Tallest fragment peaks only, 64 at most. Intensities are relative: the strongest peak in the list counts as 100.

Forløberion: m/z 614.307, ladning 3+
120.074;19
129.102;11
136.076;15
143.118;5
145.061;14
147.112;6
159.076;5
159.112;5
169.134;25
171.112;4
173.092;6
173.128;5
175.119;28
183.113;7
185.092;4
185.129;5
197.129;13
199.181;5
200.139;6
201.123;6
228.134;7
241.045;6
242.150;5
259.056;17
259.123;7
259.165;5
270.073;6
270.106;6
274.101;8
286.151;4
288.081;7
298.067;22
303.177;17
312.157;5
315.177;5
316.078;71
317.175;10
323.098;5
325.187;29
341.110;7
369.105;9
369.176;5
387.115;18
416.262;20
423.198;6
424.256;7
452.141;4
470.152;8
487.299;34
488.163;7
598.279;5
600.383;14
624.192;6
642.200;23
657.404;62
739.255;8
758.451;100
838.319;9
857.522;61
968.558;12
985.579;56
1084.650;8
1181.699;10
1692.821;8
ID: (fo)-DDGATGDPVQVTGLALGAR [85%]; else another sequence or form [15%]
PTMs: formylation on the N-terminus
Bond coverage: 15 of 18
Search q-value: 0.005
Peak labels:
- 175.119: y1
- 303.177: y3
- 416.262: y4
- 487.299: y5
- 600.383: y6
- 657.404: y7
- 758.451: y8
- 857.522: y9
- 985.579: y10
- 1084.650: y11
- 1181.699: y12
- 259.056: b2
- 316.078: b3
- 387.115: b4
- 488.163: b5
- 286.151: y3-NH3
- 968.558: y10-NH3
- 241.045: b2-H2O
- 298.067: b3-H2O
- 369.105: b4-H2O
- 470.152: b5-H2O
- 642.200: b7-H2O
- 739.255: b8-H2O
- 838.319: b9-H2O
- 288.081: a3
- 143.118: int(GL-CO)
- 159.076: int(TG)
- 169.134: int(PV-CO)
- 171.112: int(GL)
- 173.092: int(AT)
- 173.128: int(VT-CO)
- 183.113: int(VT-H2O)
- 185.129: int(LA)
- 197.129: int(PV)
- 200.139: int(VQ-CO)
- 201.123: int(VT)
- 228.134: int(VQ)
- 242.150: int(GLA)
- 270.106: int(GDP)
- 274.101: int(TGD)
- 312.157: int(DPV)
- 325.187: int(PVQ)
- 369.176: int(GDPV)
- 424.256: int(PVQV)

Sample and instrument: The specimen is from Candidatus Methylomirabilis lanthanidiphila. Experimental condition: material: enriched S-layer patches from bioreactor enrichment culture; medium: nitrite mineral medium with methane; extract: S-layer enrichment (SDS boiling, ultracentrifugation). Digestion enzyme: trypsin. Spectra were acquired on Q Exactive.